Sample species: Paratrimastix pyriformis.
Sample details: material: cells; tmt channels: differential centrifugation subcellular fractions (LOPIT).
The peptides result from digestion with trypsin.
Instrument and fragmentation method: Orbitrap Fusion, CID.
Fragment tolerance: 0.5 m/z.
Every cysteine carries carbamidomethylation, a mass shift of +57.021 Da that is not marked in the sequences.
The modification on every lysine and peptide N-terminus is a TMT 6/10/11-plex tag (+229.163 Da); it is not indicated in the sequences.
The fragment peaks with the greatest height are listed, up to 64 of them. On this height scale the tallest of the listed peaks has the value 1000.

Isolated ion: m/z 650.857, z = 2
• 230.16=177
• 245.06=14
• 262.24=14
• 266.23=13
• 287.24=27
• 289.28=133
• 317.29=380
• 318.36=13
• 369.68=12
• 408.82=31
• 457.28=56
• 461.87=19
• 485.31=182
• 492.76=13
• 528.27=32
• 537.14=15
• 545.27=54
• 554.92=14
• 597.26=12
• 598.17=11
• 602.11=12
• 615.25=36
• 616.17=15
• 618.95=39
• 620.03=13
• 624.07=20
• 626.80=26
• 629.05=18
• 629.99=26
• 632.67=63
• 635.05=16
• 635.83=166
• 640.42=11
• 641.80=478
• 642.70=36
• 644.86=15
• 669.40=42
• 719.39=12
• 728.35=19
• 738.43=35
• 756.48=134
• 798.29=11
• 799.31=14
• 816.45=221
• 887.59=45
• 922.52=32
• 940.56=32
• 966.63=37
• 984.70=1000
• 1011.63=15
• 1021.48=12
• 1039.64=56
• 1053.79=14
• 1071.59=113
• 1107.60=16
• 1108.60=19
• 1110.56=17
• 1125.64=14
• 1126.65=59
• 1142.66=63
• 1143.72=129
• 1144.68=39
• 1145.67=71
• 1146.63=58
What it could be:
1. SPAPSSPSVSR 0.99
Mods: only the fixed ones
Molecular formula: C52[13C]4H94N15[15N]O19
Matched intensity: 67%
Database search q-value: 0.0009
Order not fixed by the main ion series: P4-S5, P7-S8
Fragment assignments: 289.28 is a1; 317.29 is b1; 408.82 is y8²⁺; 457.28 is a3; 485.31 is b3; 528.27 is y5-NH3; 545.27 is y5; 641.80 is prec-H2O²⁺; 669.40 is b5; 738.43 is b6-H2O; 756.48 is b6; 816.45 is y8; 887.59 is y9; 922.52 is b8-H2O; 940.56 is b8; 966.63 is y10-H2O; 984.70 is y10; 1039.64 is b9; 1126.65 is b10